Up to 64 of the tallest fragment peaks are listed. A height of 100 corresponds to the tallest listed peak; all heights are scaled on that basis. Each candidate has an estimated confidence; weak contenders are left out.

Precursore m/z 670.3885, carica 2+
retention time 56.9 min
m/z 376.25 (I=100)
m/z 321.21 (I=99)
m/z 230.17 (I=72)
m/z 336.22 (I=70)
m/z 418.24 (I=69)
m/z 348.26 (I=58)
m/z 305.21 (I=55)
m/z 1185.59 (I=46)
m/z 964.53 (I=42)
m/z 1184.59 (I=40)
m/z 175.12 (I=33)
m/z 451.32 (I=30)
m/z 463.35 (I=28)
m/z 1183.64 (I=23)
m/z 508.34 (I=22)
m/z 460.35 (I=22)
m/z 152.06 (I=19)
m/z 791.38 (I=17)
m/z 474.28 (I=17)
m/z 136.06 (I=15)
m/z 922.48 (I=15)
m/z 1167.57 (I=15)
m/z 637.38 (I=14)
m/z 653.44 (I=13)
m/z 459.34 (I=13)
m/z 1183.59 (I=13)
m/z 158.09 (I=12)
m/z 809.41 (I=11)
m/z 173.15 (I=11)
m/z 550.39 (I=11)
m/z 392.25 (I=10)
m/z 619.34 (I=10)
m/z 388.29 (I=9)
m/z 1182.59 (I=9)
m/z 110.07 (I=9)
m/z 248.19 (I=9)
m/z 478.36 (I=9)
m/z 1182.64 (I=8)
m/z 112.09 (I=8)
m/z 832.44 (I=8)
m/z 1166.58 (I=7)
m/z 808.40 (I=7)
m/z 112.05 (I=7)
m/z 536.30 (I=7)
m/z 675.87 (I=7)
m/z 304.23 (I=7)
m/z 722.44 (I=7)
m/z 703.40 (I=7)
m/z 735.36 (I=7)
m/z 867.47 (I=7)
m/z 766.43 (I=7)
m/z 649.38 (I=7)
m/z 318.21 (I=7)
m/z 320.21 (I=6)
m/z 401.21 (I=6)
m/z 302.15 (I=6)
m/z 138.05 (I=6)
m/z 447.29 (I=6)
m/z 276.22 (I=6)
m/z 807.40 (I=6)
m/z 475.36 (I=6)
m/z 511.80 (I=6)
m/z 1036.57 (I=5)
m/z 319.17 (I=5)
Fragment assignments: 451.32 -> y1, 508.34 -> y2, 637.38 -> y3, 766.43 -> y4, 867.47 -> y5, 964.53 -> y6, 376.25 -> b1, 703.40 -> b4, 832.44 -> b5, 348.26 -> a1, 305.21 -> tag ion
Ranked matches:
- [TMTpro]-APTEEGK[TMTpro] 99%
Modified residues: a TMTpro tag on the N-terminus and a TMTpro tag on K7 | Chemical formula: C46[13C]14H100N10[15N]4O19 | Calculated mass: 1338.7640 Da | Error: -1.2 ppm | Intensity explained: 28% | Cleavages seen: 6 of 6 | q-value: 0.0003 | Source protein: Small ribosomal subunit protein mS29 (DAP3, P51398) | Protein's organism: Homo sapiens
Likely also present: [TMTpro]-SSGLGTDVGSR/2 at m/z 670.36, with 175.12 -> y1, 319.17 -> y3, 418.24 -> y4, 536.30 -> b3, 649.38 -> b4, 922.48 -> b7

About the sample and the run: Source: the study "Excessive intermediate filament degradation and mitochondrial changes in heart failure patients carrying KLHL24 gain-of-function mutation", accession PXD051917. The biological source of the sample is Homo sapiens. Cleavage enzyme: trypsin. Acquisition details: instrument Orbitrap Exploris 480, fragmentation HCD.